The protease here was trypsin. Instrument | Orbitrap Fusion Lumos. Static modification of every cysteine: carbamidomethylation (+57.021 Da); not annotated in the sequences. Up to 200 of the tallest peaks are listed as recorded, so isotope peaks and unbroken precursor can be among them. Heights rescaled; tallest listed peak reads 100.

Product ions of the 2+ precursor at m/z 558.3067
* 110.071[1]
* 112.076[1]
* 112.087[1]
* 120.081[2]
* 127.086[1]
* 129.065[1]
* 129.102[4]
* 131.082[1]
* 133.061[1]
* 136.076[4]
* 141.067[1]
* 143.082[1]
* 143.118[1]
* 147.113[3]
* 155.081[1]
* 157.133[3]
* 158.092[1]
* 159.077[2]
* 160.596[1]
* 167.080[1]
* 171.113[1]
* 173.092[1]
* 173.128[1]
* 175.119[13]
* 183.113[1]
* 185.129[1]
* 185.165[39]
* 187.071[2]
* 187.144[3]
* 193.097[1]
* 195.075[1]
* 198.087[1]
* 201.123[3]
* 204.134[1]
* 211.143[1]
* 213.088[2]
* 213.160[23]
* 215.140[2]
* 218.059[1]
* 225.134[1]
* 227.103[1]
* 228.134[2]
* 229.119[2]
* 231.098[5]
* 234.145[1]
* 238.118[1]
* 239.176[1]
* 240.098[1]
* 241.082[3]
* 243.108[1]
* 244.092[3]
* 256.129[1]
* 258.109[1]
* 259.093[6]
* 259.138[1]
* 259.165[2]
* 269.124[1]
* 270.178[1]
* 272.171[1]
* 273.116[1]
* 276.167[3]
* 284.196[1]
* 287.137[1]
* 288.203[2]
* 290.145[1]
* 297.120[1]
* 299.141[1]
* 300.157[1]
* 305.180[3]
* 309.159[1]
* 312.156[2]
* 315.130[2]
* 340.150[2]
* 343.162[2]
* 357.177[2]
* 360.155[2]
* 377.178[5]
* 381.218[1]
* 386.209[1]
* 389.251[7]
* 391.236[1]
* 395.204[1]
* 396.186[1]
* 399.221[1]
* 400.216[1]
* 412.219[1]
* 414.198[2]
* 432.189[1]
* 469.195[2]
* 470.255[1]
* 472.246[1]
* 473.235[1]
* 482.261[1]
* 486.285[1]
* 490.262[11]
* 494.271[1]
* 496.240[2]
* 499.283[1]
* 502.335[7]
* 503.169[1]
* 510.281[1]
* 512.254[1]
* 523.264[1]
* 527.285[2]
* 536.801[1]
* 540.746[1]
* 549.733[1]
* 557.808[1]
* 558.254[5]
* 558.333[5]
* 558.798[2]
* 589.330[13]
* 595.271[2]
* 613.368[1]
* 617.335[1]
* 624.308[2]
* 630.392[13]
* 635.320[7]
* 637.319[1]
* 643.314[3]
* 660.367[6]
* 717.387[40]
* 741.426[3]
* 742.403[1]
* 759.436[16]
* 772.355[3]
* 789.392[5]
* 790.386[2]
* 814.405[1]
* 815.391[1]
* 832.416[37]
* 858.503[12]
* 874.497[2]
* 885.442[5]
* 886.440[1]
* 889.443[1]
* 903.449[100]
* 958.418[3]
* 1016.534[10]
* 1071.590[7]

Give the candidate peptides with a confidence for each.
VLADGAVLSDR
How sure: 0.99

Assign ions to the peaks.
175.12  y1+
290.15  y2+
377.18  y3+
490.26  y4+
589.33  y5+
660.37  y6+
717.39  y7+
832.42  y8+
903.45  y9+
1016.53  y10+
213.16  b2+
284.20  b3+
399.22  b4+
527.29  b6+
158.09  y1-NH3+
273.12  y2-NH3+
360.16  y3-NH3+
472.25  y4-H2O+
473.24  y4-NH3+
814.41  y8-H2O+
815.39  y8-NH3+
885.44  y9-H2O+
185.17  a2+
129.07  internal GA
143.12  internal AV-CO
157.13  internal LA-CO
159.08  internal AD-CO
171.11  internal AV
173.13  internal LS-CO
183.11  internal LS-H2O
185.13  internal LA
187.07  internal AD
201.12  internal LS
228.13  internal GAV
244.09  internal ADG
300.16  internal LAD
315.13  internal ADGA
343.16  internal DGAV
357.18  internal LADG
112.09  imm R-NH3
886.44  y9-H2O+ iso1

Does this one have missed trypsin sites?
No.

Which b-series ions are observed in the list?
b2, b3, b4 and b6.

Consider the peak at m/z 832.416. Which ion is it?
What appears at m/z 832.416 is y8+, namely the last 8 residues (DGAVLSDR), charge 1+.

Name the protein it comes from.
Uncharacterized protein (g.4184, A0A1B6F4J7, Cuerna arida), residues 67 to 77.